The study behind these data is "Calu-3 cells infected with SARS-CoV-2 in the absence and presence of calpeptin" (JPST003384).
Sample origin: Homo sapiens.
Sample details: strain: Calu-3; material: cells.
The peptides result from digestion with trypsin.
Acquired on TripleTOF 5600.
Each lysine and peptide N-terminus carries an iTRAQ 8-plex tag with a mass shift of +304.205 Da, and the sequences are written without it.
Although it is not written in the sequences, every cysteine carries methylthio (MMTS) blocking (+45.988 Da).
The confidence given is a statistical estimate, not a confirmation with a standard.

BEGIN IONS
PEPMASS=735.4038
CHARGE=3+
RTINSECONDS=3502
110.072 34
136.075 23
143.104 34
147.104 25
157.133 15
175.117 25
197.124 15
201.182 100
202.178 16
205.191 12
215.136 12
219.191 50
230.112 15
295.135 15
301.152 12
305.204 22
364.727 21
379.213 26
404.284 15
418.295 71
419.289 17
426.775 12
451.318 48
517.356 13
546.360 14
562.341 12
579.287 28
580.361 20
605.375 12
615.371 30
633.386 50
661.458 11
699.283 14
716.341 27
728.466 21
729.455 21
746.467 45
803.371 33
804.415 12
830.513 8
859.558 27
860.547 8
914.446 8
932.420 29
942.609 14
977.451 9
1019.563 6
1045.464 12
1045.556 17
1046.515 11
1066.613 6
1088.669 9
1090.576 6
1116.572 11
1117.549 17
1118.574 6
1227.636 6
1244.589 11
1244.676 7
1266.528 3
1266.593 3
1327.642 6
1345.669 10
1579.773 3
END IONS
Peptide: LAGSLLTQALESHAEGFR 0.99
PTMs: only the fixed ones; Formula: C90[13C]7H158N27[15N]O30; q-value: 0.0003; Source protein: Mannosyl-oligosaccharide glucosidase (MOGS, Q13724); Protein positions: 352-369; Order not fixed by the main ion series: A2-G3, A9-L10, A14-E15, G16-F17
Peak identities:
  110.07 H immonium
  175.12 y1
  215.14 int LT
  230.11 int TQ
  301.15 int TQA
  379.21 y3
  418.30 b1
  546.36 b3
  579.29 y5
  615.37 b4-18
  633.39 b4
  716.34 y6
  728.47 b5-18
  746.47 b5
  803.37 y7
  859.56 b6
  932.42 y8
  942.61 b7-18
  1088.67 b8
  1244.59 y11
  1327.64 y12-18
  1345.67 y12